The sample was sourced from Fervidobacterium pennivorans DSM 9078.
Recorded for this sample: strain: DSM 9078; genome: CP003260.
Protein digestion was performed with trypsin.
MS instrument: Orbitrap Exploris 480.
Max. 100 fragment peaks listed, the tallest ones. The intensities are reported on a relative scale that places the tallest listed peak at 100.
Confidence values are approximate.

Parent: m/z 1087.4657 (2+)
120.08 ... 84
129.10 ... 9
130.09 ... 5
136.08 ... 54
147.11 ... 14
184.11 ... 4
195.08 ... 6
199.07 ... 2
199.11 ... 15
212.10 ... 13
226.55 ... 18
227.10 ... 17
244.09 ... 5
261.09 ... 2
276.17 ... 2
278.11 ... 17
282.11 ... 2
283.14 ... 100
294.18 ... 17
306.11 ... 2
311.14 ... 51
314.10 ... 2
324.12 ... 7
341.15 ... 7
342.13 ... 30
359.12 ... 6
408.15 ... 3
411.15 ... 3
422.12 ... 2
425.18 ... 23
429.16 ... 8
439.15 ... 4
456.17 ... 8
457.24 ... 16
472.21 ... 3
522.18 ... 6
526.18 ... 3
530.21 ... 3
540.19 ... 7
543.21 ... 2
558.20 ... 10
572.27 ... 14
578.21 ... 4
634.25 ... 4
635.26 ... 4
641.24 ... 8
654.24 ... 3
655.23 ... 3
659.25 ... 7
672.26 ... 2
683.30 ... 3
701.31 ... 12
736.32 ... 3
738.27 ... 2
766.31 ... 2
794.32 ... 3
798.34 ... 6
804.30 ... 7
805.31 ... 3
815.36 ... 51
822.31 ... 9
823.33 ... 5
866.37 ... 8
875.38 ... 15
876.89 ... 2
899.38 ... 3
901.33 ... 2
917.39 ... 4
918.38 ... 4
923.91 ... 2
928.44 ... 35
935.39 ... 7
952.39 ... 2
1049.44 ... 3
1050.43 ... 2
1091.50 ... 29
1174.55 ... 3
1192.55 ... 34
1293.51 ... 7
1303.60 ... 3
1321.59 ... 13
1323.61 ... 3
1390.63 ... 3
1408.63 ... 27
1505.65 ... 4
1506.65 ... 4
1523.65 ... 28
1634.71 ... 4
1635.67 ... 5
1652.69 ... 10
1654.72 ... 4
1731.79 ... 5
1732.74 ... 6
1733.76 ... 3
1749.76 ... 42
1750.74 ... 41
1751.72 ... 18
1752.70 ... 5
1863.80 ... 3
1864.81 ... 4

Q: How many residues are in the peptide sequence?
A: Residue count: 17.

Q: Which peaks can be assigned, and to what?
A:
147.11 → y1
294.18 → y2
457.24 → y3
572.27 → y4
701.31 → y5
815.36 → y6
928.44 → y7
1091.50 → y8
1192.55 → y9
1321.59 → y10
1408.63 → y11
1523.65 → y12
1652.69 → y13
1749.76 → y14
875.38 → y14 2+
1863.80 → y15
311.14 → b2
425.18 → b3
766.31 → b6
129.10 → y1-H2O
130.09 → y1-NH3
276.17 → y2-H2O
683.30 → y5-H2O
798.34 → y6-NH3
1174.55 → y9-H2O
1390.63 → y11-H2O
1505.65 → y12-H2O
1635.67 → y13-NH3
866.37 → y14-H2O 2+
634.25 → b5-NH3
283.14 → a2
184.11 → internal NP-CO
199.11 → internal PE-CO
212.10 → internal NP
227.10 → internal PE
244.09 → internal NE
278.11 → internal YN
324.12 → internal PED-H2O
341.15 → internal NPE
342.13 → internal PED
359.12 → internal NED
429.16 → internal PEDS
456.17 → internal NPED
472.21 → internal INED
558.20 → internal PEDSE
659.25 → internal PEDSET
120.08 → Imm-F
136.08 → Imm-Y
1506.65 → y12-H2O isotope
1864.81 → y15 isotope

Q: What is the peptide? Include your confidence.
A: FYNPEDSETYINEDYFK (confidence 99%)